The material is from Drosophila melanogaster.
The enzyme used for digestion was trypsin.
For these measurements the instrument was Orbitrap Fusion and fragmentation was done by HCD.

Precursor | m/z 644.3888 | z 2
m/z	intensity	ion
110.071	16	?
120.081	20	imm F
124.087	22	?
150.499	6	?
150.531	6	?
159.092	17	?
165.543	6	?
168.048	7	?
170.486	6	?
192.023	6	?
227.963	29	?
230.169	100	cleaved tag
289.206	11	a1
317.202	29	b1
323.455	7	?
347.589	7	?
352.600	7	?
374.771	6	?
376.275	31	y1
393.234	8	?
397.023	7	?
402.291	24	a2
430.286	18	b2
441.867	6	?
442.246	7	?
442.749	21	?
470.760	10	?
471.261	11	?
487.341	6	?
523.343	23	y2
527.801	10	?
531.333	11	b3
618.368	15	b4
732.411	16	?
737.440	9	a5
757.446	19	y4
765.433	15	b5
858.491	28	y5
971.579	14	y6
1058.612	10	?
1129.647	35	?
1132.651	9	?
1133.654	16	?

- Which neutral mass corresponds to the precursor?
  The m/z less the proton mass (1.00728), all multiplied by 2, is 1286.763 Da.

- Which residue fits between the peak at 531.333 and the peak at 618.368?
  Here the gap is 87.035, a match for serine (S) with its residue mass of 87.032.

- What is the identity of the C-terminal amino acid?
  K, lysine.

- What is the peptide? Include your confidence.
  [TMT6plex]-SITSFFK[TMT6plex]
Certainty: 99%